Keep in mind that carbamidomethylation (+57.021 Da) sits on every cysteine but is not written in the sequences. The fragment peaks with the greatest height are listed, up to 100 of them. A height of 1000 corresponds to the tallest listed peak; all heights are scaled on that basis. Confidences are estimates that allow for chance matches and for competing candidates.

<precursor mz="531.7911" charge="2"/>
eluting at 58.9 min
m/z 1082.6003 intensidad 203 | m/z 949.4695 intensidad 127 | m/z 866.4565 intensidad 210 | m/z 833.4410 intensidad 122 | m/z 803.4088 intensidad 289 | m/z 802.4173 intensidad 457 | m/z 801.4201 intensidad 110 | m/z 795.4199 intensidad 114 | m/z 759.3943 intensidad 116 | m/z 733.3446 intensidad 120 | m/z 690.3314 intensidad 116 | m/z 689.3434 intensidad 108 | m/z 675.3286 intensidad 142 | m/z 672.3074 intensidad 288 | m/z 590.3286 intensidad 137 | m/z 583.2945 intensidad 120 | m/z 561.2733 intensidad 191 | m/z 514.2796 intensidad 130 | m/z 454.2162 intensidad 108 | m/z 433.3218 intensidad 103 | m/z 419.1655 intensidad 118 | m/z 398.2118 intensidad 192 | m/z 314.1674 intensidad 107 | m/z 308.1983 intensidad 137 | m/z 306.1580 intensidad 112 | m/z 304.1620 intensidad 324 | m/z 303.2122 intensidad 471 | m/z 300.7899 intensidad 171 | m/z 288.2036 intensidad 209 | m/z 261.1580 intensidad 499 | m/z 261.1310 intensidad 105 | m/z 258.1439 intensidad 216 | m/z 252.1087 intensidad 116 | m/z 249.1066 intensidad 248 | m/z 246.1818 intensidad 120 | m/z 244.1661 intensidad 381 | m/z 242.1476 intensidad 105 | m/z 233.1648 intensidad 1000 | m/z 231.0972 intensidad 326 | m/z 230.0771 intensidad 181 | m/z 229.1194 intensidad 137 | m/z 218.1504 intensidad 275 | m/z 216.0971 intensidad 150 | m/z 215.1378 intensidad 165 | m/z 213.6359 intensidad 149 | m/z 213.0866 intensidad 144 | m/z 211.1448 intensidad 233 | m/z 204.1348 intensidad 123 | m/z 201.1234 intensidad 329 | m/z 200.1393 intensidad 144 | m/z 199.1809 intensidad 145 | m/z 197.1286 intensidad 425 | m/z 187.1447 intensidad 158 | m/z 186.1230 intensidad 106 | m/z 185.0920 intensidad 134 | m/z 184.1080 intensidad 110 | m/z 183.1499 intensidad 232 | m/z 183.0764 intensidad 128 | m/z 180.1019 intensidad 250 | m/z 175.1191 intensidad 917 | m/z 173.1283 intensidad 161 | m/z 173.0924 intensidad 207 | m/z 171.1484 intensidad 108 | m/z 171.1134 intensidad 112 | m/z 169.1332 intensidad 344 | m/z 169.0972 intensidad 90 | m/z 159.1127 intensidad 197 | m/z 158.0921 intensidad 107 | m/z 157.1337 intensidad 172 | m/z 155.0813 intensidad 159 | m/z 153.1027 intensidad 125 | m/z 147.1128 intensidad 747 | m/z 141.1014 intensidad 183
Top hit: LFLQYHNK, 99%
Mods: none
Molecular formula: C51H75N13O12
Theoretical neutral mass: 1061.5658 Da
Precursor mass error: +1.7 ppm
Share of listed intensity explained: 22%
Bond coverage: 5 of 7
Protein match: Haloacid dehalogenase like hydrolase domain containing 5 (Hdhd5, D3ZQB6)
Taxon: Rattus norvegicus
Residues the ladder does not order: L1-F2, L3-Q4
Identified fragments: 147.1128 y1, 233.1648 a2, 261.1580 b2, 398.2118 y3, 561.2733 y4, 672.3074 y5-NH3, 802.4173 b6

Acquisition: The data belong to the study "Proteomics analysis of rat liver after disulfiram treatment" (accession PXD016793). organism=Rattus norvegicus. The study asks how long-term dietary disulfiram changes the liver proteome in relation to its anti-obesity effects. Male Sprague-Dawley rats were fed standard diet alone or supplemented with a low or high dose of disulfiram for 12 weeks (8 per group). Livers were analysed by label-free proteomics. The protease here was trypsin. Acquisition details: instrument Q Exactive, fragmentation HCD.